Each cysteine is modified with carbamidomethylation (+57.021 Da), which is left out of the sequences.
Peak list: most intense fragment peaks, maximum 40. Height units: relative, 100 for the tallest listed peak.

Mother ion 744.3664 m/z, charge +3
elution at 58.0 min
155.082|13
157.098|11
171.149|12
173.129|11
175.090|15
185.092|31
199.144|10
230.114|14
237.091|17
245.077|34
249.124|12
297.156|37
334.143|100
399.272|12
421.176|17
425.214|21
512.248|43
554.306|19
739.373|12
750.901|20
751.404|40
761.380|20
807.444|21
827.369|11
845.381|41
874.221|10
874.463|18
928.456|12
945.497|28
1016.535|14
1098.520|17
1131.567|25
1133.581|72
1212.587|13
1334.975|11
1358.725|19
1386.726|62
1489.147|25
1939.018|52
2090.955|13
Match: AMYTLPRQATPGVPAQQSPSM
Certainty: probable
Calculated monoisotopic mass: 2230.0875 Da | Error: -4.5 ppm | Intensity explained: 50% | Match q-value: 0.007 | Species: Homo sapiens | Neutral mass: 2230.077 Da | Order not shown by the fragments: A1-T10, P11-V13, P14-Q17, S20-M21
Interpreted peaks:
155.082|13 (?)
157.098|11 (?)
171.149|12 (?)
173.129|11 (?)
175.090|15 (a2)
185.092|31 (?)
199.144|10 (?)
230.114|14 (?)
237.091|17 (y2)
245.077|34 (?)
249.124|12 (?)
297.156|37 (internal PAQ)
334.143|100 (y3)
399.272|12 (?)
421.176|17 (y4)
425.214|21 (internal PAQQ)
512.248|43 (internal PAQQS)
554.306|19 (internal PRQAT)
739.373|12 (?)
750.901|20 (?)
751.404|40 (?)
761.380|20 (?)
807.444|21 (?)
827.369|11 (y8-H2O)
845.381|41 (y8)
874.221|10 (?)
874.463|18 (?)
928.456|12 (?)
945.497|28 (?)
1016.535|14 (?)
1098.520|17 (y11)
1131.567|25 (?)
1133.581|72 (b10)
1212.587|13 (?)
1334.975|11 (?)
1358.725|19 (a13)
1386.726|62 (b13)
1489.147|25 (?)
1939.018|52 (?)
2090.955|13 (?)

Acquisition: The sample was obtained from Homo sapiens. Experimental condition: strain: Fibro-iPSC; material: cells; treatment: untreated; extract: MHC class I immunoprecipitation (W6/32). Enzyme field: none; sample not digested. MS used: Q Exactive HF.